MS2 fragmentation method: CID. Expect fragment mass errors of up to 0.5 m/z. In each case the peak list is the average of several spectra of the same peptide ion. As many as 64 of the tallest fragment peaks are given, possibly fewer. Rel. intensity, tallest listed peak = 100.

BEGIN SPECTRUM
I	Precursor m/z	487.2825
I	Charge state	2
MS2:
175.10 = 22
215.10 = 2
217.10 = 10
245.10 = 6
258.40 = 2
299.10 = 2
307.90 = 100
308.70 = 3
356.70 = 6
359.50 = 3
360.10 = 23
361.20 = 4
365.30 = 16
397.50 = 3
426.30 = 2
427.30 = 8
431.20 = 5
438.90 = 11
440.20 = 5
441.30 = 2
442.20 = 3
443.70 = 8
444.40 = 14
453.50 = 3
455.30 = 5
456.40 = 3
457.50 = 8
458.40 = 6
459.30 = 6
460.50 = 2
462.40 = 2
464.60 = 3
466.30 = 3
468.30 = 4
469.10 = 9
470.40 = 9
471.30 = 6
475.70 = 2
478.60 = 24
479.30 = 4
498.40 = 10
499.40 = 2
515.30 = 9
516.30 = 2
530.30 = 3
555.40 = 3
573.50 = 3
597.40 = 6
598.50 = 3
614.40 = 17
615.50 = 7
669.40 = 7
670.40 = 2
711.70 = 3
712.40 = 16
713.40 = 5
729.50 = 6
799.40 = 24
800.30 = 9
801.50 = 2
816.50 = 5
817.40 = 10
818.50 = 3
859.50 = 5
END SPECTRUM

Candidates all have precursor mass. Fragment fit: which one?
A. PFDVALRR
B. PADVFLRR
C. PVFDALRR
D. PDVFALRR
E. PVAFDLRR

A, PFDVALRR.

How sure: 99%
Peak labels:
y5²⁺ 307.90
precursor-H2O²⁺ 478.60
b7 799.40
b3 360.10
y1 175.10
y5 614.40
y6²⁺ 365.30
y6-NH3 712.40
y3 444.40
y7²⁺ 438.90
a2 217.10
y4 515.30
b7 13C 800.30
y3-NH3 427.30
y5 13C 615.50
y6 729.50
y5-NH3 597.40
b2 245.10
a4 431.20
y6-NH3 13C 713.40
y7-NH3 859.50
b3 13C 361.20
b5 530.30
y5-NH3 13C 598.50
y4 13C 516.30
y3-H2O 426.30